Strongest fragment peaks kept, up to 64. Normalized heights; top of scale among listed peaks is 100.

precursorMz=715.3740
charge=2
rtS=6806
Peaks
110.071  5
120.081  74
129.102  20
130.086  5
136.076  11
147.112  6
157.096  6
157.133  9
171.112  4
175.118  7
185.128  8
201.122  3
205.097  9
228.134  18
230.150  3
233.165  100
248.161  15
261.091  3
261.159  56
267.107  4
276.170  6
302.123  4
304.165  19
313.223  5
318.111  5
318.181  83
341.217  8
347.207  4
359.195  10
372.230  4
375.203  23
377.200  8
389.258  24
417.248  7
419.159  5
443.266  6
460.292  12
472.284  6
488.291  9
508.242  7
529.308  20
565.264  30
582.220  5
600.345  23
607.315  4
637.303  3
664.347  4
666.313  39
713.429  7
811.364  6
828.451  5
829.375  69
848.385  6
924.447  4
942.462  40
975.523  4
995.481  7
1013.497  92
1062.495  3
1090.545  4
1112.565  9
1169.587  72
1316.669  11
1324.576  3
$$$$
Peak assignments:
ion	m/z
y_1 +K	147.112
y_2 +T	248.161
y_3 +E	377.200
y_4 +M	508.242
y_5 +G	565.264
y_6 +T	666.313
y_7 +Y	829.375
y_8 +I	942.462
y_9 +A	1013.497
y_10 +V	1112.565
y_11 +G	1169.587
y_12 +F	1316.669
b_2 +IF	261.159
b_3 +G	318.181
b_4 +V	417.248
b_5 +A	488.291
y_1-H2O	129.102
y_1-NH3	130.086
y_2-H2O	230.150
y_3-H2O	359.195
y_7-H2O	811.364
y_8-H2O	924.447
y_9-H2O	995.481
a_2	233.165
a_4	389.258
a_5	460.292
internal-GV	157.096
internal-AI-CO	157.133
internal-VA	171.112
internal-AI	185.128
internal-FG	205.097
internal-GVA	228.134
internal-ME	261.091
internal-FGV	304.165
internal-GME	318.111
internal-GVAI	341.217
internal-FGVA	375.203
internal-TGME	419.159
Imm-F	120.081
Imm-Y	136.076
Assignment: IFGVAIYTGMETK, 0.99
Modified residues: none; Monoisotopic mass: 1428.7323 Da; Bonds covered: 12 of 12; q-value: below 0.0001; Residues whose order the peaks leave open: none

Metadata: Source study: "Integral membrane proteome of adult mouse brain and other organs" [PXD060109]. Sample: Mus musculus. Protease: trypsin.